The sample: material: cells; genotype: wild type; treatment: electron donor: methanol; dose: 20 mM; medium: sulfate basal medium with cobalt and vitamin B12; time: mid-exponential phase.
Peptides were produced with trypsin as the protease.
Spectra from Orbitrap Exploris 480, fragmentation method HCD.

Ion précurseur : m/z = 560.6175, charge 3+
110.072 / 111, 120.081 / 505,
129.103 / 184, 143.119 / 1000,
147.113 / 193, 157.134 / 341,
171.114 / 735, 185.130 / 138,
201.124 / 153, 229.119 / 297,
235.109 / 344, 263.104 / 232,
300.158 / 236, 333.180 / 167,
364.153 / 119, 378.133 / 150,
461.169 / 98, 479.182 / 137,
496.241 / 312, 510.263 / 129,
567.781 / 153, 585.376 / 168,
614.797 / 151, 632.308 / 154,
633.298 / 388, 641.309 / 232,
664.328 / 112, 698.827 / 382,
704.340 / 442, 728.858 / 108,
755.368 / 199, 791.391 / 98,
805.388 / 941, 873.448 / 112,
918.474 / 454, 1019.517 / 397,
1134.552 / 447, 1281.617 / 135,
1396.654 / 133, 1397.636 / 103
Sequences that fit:
1) VALDFDTLTAHYGEK: 0.99
PTMs: none; Share of listed intensity explained: 91%; Bond coverage: 12 of 14; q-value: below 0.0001; Protein: Two-component system response regulator (C3Y92_18370, A0A4V0YRE8); Observed mass: 1678.831 Da; Residues the ladder does not order: V1-A2, G13-E14
Fragment assignments:
m/z 110.072: immonium H
m/z 120.081: immonium F
m/z 129.103: y1-H2O
m/z 143.119: a2
m/z 147.113: y1
m/z 157.134: AL-CO internal
m/z 171.114: b2
m/z 185.130: AL internal
m/z 201.124: LD-CO internal
m/z 229.119: LD internal
m/z 235.109: DF-CO internal
m/z 263.104: DF internal
m/z 300.158: ALD internal
m/z 333.180: y3
m/z 364.153: FDT internal
m/z 378.133: DFD internal
m/z 479.182: DFDT internal
m/z 496.241: y4
m/z 510.263: y9++
m/z 567.781: y10++
m/z 632.308: y11-H2O++
m/z 633.298: y5
m/z 641.309: y11++
m/z 698.827: y12++
m/z 704.340: y6
m/z 755.368: y13++
m/z 805.388: y7
m/z 918.474: y8
m/z 1019.517: y9
m/z 1134.552: y10
m/z 1281.617: y11
m/z 1396.654: y12